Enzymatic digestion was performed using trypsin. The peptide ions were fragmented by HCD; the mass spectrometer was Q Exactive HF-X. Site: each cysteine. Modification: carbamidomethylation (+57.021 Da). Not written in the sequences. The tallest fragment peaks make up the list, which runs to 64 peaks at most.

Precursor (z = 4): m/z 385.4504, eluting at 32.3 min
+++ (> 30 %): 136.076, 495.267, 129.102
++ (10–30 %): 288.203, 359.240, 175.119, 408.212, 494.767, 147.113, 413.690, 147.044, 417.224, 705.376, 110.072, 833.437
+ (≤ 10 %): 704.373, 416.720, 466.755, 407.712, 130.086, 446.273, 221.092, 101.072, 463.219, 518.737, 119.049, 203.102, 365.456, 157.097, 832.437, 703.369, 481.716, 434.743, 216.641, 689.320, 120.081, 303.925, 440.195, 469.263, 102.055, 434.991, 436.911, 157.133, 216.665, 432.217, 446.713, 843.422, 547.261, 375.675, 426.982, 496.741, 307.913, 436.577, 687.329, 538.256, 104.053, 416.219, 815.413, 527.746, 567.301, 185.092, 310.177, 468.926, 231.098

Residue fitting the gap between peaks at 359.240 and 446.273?
gap=87.033; residue=serine (S); residue mass=87.032

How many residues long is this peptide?
It has 13 residues.

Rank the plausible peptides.
  LPKEEHEETSAIR (near certain)

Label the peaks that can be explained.
y1 175.119; y2 288.203; y3 359.240; y4 446.273; b7^2 432.217; b8^2 496.741; b9^2 547.261; y8-NH3^2 463.219; y9-NH3^2 527.746; b9-H2O^2 538.256; imm(E) 102.055; imm(H) 110.072

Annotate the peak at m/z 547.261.
Peak m/z 547.261 -> b9^2: the first 9 residues (LPKEEHEET), charge 2+.

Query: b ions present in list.
b7, b8 and b9.

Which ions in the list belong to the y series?
y1, y2, y3 and y4.

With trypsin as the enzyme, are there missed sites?
Yes; the enzyme missed 1, after K3.